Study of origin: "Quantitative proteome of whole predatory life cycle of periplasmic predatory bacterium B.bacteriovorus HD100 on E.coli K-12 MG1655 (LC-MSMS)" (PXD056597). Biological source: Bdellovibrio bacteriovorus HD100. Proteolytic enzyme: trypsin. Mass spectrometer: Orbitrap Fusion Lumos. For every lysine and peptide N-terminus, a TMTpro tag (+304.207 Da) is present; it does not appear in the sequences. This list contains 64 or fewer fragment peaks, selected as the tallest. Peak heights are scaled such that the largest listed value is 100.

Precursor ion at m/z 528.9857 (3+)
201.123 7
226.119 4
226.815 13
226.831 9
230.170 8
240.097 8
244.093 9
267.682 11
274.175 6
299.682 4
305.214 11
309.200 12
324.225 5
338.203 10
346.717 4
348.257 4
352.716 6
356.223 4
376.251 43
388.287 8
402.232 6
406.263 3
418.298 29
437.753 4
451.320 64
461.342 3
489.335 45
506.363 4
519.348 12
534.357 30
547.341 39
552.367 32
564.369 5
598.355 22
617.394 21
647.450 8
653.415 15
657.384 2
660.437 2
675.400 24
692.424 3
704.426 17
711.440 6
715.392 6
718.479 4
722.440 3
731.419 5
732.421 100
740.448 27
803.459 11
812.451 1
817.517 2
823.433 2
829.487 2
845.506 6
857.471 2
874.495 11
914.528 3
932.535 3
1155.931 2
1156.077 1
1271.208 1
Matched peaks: int. IS at 201.123 | int. QD at 244.093 | y2-H2O(2+) at 267.682 | intact tag at 305.214 | a1 at 348.257 | b1 at 376.251 | y1 at 451.320 | a2 at 461.342 | b2 at 489.335 | y2-H2O at 534.357 | y2 at 552.367 | b3 at 617.394 | y3 at 653.415 | a4 at 704.426 | b4-NH3 at 715.392 | y4-H2O at 722.440 | b4 at 732.421 | y4 at 740.448 | b5 at 845.506 | b6-H2O at 914.528 | b6 at 932.535
Likeliest peptide: AIQDISTTK
Conf.: 99%
Modifications: only the fixed ones
Molecular formula: C57[13C]14H123N13[15N]4O22
Error: -1.7 ppm
Source protein: EcxA zinc-binding domain-containing protein (Bd3137, Q6MIL8)
Observed mass: 1583.935 Da
Order taken from the database: none